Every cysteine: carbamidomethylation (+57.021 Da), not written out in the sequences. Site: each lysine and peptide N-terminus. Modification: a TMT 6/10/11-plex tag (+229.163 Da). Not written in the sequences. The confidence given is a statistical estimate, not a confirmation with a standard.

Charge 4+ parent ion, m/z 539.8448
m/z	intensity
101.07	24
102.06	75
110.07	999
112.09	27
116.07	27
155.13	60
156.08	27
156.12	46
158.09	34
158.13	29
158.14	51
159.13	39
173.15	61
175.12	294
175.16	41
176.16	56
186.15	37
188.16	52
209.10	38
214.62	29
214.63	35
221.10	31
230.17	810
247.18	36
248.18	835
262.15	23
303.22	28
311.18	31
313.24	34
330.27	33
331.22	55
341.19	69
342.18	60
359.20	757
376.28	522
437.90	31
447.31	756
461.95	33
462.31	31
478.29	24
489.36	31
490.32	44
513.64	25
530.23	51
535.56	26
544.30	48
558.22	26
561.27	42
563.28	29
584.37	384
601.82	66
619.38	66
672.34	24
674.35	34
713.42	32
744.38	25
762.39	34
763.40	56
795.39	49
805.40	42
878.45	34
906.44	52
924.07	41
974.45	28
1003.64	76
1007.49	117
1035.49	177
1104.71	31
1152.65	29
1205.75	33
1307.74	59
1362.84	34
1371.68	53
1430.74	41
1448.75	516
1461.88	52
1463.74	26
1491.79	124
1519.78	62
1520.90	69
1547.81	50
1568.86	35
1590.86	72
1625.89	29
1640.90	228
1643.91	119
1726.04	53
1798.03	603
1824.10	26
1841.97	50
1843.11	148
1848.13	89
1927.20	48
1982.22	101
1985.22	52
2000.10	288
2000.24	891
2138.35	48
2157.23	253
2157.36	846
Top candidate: VKQHTKEELK [fairly confident, 90%]
PTMs: only the fixed ones
Calculated monoisotopic mass: 2155.3500 Da
Intensity explained: 19%
Bonds covered: 4 of 9
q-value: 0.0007
Source protein: Ubiquitin-protein ligase E3A (UBE3A, Q05086)
Organism: Homo sapiens
Neutral mass: 2155.350 Da
Ions assigned:
m/z 376.28: y1 +K
m/z 489.36: y2 +L
m/z 1104.71: y5 +KEE
m/z 1205.75: y6 +T
m/z 101.07: Q immonium
m/z 102.06: E immonium
m/z 110.07: H immonium
m/z 230.17: cleaved tag

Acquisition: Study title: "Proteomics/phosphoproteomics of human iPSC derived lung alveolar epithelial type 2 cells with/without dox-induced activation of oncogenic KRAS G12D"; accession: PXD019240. The analysed material came from Homo sapiens. Recorded for this sample: strain: iPSC line with NKX2-1 GFP and SFTPC tdTomato reporters; material: iPSC-derived alveolar epithelial type 2 cells; genotype: doxycycline-inducible KRAS G12D in AAVS1; extract: whole proteome; tmt mix: doxycycline vs vehicle. Protease: trypsin. Spectra were acquired on Q Exactive HF-X. Fragment m/z values are singly charged equivalents where a charge could be assigned, and as recorded otherwise.